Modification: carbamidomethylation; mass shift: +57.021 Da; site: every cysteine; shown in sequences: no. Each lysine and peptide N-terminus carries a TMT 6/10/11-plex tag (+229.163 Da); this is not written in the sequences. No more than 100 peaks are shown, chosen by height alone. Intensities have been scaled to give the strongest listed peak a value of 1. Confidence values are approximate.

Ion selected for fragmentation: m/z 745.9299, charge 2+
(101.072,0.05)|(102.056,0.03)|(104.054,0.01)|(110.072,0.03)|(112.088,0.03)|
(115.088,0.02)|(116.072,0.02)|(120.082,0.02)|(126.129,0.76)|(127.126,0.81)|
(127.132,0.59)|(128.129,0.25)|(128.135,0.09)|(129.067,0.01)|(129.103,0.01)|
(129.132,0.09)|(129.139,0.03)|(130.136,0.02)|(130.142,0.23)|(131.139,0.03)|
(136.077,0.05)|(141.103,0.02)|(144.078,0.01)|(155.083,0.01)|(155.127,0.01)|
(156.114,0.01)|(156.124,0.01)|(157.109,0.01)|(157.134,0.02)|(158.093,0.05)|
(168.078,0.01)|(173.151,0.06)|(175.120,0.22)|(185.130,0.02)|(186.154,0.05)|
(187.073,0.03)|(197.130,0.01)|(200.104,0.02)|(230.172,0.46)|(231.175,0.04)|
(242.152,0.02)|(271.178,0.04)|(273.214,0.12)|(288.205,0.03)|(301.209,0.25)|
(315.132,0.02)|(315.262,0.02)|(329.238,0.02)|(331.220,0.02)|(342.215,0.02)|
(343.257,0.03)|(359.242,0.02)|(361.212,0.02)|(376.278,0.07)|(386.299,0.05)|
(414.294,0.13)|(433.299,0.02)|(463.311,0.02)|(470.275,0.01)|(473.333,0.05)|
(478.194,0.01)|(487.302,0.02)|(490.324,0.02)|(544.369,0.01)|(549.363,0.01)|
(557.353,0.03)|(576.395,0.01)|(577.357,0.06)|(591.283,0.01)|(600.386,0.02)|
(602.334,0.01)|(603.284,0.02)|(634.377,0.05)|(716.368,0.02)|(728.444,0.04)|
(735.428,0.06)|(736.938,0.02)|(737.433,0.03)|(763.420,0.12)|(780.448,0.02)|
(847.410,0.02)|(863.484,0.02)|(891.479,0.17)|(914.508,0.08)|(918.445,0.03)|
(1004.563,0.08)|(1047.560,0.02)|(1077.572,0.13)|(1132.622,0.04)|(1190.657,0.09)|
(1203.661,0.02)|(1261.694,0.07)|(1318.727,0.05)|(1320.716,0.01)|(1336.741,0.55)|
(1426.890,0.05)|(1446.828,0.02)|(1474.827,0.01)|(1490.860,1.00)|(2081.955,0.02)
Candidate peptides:
1. AIYGEQIQALR 99%
Mods: only the fixed ones
Elemental formula: C64[13C]4H112N17[15N]O19
Calculated mass: 1489.8456 Da
Mass error: -0.2 ppm
Intensity explained: 79%
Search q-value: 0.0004
Neutral mass: 1489.845 Da
Residues whose order the peaks leave open: none
Interpreted peaks: y1 = 175.120 | y2 = 288.205 | y3 = 359.242 | y4 = 487.302 | y5 = 600.386 | y6 = 728.444 | y8 = 914.508 | y9 = 1077.572 | y10 = 1190.657 | b1 = 301.209 | b2 = 414.294 | b3 = 577.357 | b4 = 634.377 | b5 = 763.420 | b6 = 891.479 | b7 = 1004.563 | b8 = 1132.622 | b9 = 1203.661 | y1-H2O = 157.109 | y1-NH3 = 158.093 | y2-NH3 = 271.178 | y3-NH3 = 342.215 | y4-NH3 = 470.275 | a1 = 273.214 | a2 = 386.299 | a3 = 549.363 | a5 = 735.428 | a6 = 863.484 | parent = 1490.860 | internal GEQ = 315.132 | internal YGEQ = 478.194 | imm(Q) = 101.072 | imm(E) = 102.056 | imm(R-NH3) = 112.088 | imm(Y) = 136.077 | whole tag = 230.172 | reporter ion = 126.129 | reporter ion = 127.126 | reporter ion = 127.132 | reporter ion = 128.129 | reporter ion = 128.135 | reporter ion = 129.132 | reporter ion = 129.139 | reporter ion = 130.136 | reporter ion = 130.142 | reporter ion = 131.139 | whole tag iso1 = 231.175

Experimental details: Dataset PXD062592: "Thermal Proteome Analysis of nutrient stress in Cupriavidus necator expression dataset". The sample was obtained from Cupriavidus necator H16. Recorded for this sample: strain: H16; material: cells. The protease used was trypsin. MS used: Q Exactive. Note that fragments of known charge are reported as if singly charged.